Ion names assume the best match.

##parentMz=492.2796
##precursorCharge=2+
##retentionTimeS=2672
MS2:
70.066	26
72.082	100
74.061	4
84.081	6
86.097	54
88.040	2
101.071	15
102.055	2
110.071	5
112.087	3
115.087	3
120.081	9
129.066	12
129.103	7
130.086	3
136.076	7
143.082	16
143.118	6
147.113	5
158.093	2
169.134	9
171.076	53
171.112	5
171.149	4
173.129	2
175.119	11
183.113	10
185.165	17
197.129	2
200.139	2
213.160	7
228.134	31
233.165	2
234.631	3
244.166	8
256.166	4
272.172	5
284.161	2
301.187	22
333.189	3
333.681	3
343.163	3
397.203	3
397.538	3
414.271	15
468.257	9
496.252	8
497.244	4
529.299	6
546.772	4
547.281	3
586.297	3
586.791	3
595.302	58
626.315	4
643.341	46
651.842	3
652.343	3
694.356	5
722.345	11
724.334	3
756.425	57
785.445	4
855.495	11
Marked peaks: 147.113 (y1); 244.166 (y2); 301.187 (y3); 414.271 (y4); 529.299 (y5); 643.341 (y6); 756.425 (y7); 855.495 (y8); 129.066 (b2); 228.134 (b3); 129.103 (y1-H2O); 130.086 (y1-NH3); 284.161 (y3-NH3); 626.315 (y6-NH3); 101.071 (a2); 200.139 (a3); 143.118 (AV-CO internal); 171.112 (AV internal); 185.165 (VL-CO internal); 213.160 (VL internal); 343.163 (LND internal); 70.066 (imm P); 72.082 (imm V); 84.081 (imm K-NH3); 86.097 (imm L/I); 88.040 (imm D)
Best candidate: GAVLNDIGPK
Probability correct: 0.99
PTMs: none
Molecular formula: C43H74N12O14
Theoretical neutral mass: 982.5447 Da
Precursor mass error: -0.1 ppm
Bonds covered: 8 of 9
Neutral mass: 982.545 Da

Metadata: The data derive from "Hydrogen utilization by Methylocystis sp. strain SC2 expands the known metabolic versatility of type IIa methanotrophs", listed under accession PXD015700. The sample originates from Methylocystis hydrogenophila. Sample conditions: strain: SC2; material: cells. Proteolysis was carried out with trypsin. Run on Q Exactive.